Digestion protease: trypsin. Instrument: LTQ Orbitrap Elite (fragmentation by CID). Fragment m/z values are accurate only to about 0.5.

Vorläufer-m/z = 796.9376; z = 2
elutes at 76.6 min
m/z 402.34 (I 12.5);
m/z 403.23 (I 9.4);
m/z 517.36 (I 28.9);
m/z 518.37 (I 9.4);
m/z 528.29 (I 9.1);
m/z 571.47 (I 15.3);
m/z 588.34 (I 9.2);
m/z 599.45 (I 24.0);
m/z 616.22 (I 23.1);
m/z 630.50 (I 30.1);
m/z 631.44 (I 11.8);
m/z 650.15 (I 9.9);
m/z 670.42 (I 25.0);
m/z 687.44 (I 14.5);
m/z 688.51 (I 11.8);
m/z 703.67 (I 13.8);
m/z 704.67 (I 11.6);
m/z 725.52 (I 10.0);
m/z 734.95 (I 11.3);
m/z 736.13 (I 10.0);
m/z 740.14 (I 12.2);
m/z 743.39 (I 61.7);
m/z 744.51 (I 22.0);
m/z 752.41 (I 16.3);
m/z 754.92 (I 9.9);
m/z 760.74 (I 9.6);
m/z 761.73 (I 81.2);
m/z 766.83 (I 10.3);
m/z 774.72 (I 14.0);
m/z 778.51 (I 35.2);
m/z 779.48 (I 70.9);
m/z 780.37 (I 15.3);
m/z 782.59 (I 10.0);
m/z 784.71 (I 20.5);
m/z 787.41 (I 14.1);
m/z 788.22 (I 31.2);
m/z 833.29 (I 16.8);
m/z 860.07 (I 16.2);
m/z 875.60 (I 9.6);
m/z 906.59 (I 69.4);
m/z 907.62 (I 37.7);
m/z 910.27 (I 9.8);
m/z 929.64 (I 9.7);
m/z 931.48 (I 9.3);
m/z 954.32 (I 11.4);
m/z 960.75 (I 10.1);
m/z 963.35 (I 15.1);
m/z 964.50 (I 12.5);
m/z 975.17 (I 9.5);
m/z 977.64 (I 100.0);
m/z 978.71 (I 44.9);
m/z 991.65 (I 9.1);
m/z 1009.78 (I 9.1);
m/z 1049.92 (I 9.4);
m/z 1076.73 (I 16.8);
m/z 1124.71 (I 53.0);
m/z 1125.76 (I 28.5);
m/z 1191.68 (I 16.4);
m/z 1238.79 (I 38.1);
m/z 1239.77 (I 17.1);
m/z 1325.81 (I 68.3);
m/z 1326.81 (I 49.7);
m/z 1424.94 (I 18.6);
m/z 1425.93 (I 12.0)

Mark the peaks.
y4: 402.34
y5: 517.36
y5 iso1: 518.37
a6: 588.34
b6-NH3: 599.45
y6: 630.50
y6 iso1: 631.44
b7-NH3: 670.42
b7: 687.44
y7-H2O: 725.52
y7: 743.39
y7 iso1: 744.51
y14 2+: 761.73
precursor-H2O 2+: 788.22
y8: 906.59
y8 iso1: 907.62
y9: 977.64
y9 iso1: 978.71
b10: 1076.73
y10: 1124.71
y10 iso1: 1125.76
b11: 1191.68
y11: 1238.79
y11 iso1: 1239.77
y12: 1325.81
y12 iso1: 1326.81
y13: 1424.94
y13 iso1: 1425.93

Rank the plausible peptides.
APVSNFAYLIDAIAK
Conf.: secure
Also possible: nothing close

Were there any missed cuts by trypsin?
No, none.

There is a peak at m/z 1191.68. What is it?
The annotation at m/z 1191.68 is b11, which stands for the first 11 residues (APVSNFAYLID), charge 1+.

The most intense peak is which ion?
m/z 977.64 is due to y9, that is, the last 9 residues (AYLIDAIAK), charge 1+.

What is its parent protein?
Large ribosomal subunit protein uL10 (rplJ, Q18CE8), residues 146 to 160.